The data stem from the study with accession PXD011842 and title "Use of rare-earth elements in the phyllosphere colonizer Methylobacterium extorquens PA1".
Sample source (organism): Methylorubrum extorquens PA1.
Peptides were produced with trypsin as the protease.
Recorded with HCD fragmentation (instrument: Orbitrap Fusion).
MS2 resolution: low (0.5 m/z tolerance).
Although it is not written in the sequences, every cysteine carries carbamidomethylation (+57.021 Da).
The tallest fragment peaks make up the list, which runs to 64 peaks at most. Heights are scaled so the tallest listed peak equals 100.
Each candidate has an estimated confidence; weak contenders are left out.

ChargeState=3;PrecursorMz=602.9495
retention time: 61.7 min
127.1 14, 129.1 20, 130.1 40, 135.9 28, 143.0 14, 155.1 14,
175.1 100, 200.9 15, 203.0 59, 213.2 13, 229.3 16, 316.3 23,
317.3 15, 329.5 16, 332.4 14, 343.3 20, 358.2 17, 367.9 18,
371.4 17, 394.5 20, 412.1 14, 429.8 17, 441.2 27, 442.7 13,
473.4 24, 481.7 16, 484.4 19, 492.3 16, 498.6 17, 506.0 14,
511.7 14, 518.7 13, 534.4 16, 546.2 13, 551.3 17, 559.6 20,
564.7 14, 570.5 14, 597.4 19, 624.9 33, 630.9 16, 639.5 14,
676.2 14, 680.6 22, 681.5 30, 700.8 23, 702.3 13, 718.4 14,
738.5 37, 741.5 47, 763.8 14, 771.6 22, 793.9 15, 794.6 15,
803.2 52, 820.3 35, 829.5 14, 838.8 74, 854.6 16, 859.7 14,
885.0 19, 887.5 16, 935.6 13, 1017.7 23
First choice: MAEDLTEYLHENSVR (0.99)
PTMs: none; Molecular formula: C76H119N21O28S; Bond coverage: 6 of 14; Organism: Methylorubrum extorquens; Precursor neutral mass: 1805.827 Da; Residues the ladder does not order: D4-E7, H10-R15
Fragment ions:
741.5 → y6
371.4 → y6²⁺
854.6 → y7
1017.7 → y8
738.5 → y12²⁺
803.2 → y13²⁺
838.8 → y14²⁺
559.6 → y14³⁺
203.0 → b2
343.3 → y3-H2O
175.1 → y1 or a2